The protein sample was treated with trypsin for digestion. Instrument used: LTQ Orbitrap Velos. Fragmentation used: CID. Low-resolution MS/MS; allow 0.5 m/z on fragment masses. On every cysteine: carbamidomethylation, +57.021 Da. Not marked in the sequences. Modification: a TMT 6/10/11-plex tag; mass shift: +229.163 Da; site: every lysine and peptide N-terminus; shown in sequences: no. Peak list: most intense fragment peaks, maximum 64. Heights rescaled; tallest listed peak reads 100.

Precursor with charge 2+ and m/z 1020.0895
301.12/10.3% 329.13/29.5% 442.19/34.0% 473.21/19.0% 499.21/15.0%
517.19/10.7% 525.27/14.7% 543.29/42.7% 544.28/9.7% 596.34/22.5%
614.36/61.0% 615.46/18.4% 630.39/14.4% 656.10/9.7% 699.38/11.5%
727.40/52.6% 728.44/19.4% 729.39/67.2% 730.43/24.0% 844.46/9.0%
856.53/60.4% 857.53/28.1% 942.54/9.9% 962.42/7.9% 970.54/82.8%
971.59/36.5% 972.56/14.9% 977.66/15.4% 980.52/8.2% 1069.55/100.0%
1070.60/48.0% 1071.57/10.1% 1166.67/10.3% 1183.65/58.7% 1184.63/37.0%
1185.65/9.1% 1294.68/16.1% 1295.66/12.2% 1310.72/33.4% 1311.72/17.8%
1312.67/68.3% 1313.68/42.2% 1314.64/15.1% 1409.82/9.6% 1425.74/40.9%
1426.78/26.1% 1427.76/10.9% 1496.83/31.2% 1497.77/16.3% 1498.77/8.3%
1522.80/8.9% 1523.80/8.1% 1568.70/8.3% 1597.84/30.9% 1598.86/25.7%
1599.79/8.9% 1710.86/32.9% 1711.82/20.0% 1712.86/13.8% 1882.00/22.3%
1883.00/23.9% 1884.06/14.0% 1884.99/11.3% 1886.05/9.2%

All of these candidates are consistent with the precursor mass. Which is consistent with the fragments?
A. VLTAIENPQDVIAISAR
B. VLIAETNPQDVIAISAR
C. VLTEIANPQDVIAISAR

The answer is A. Count the b and y ions that match: 22 for A, 16 for B and 18 for C.

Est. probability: 99%
Ion assignments: 1069.55 is y10+, 970.54 is b7+, 1312.67 is y12+, 729.39 is y7+, 614.36 is b4+, 856.53 is b6+, 1183.65 is y11+, 727.40 is b5+, 1070.60 is y10+ isotope, 543.29 is b3+, 1313.68 is y12+ isotope, 1425.74 is y13+, 1184.63 is y11+ isotope, 971.59 is b7+ isotope, 442.19 is b2+, 1310.72 is b10+, 1710.86 is y16+, 1496.83 is y14+, 1597.84 is y15+, 329.13 is b1+, 857.53 is b6+ isotope, 1426.78 is y13+ isotope, 1598.86 is y15+ isotope, 730.43 is y7+ isotope, 596.34 is b4-H2O+, 1711.82 is y16+ isotope, 728.44 is b5+ isotope, 615.46 is b4+ isotope, 1311.72 is b10+ isotope, 1497.77 is y14+ isotope, 1294.68 is y12-H2O+, 499.21 is y5-H2O+, 525.27 is b3-H2O+, 630.39 is y6+, 699.38 is a5+, 517.19 is y5+, 301.12 is a1+, 1166.67 is y11-NH3+, 942.54 is a7+, 544.28 is b3+ isotope, 1409.82 is b11+, 844.46 is y8+, 1522.80 is b12+, 1523.80 is b12+ isotope